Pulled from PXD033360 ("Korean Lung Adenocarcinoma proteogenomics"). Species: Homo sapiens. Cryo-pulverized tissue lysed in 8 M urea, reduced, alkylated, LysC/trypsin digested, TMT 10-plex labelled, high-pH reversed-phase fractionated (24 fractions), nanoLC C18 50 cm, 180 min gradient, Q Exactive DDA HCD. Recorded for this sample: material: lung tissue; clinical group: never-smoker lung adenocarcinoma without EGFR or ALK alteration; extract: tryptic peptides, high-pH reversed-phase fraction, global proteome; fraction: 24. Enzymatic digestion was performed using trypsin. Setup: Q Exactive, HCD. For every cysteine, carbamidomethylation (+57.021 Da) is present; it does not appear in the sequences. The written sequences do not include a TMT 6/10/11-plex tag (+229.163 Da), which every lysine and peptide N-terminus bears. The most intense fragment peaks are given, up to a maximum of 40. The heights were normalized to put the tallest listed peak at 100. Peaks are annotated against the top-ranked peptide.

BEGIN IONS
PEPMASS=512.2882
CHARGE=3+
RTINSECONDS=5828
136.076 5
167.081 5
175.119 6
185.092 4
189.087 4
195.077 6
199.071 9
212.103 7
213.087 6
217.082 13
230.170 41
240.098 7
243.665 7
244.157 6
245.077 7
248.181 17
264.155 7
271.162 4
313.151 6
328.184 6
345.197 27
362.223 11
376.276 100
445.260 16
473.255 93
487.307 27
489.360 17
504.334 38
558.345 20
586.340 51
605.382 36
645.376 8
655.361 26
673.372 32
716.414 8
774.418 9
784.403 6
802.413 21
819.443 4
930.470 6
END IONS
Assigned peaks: 376.276 = y1, 504.334 = y2, 605.382 = y3, 345.197 = b1, 473.255 = b2, 586.340 = b3, 673.372 = b4, 802.413 = b5, 930.470 = b6, 487.307 = y2-NH3, 244.157 = y2-NH3²⁺, 716.414 = y4-NH3, 655.361 = b4-H2O, 784.403 = b5-H2O, 445.260 = a2, 558.345 = a3, 645.376 = a4, 774.418 = a5, 189.087 = internal SE-CO, 199.071 = internal SE-H2O, 217.082 = internal SE, 230.170 = cleaved tag
Peptide candidates:
- DQLSEQTQK (prob. 99%)
Formula: C59[13C]8H113N15[15N]2O23; Monoisotopic mass: 1533.8404 Da; Intensity explained: 82%; Bond coverage: 8 of 8; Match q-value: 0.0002; Observed mass: 1533.843 Da; Residues the ladder does not order: none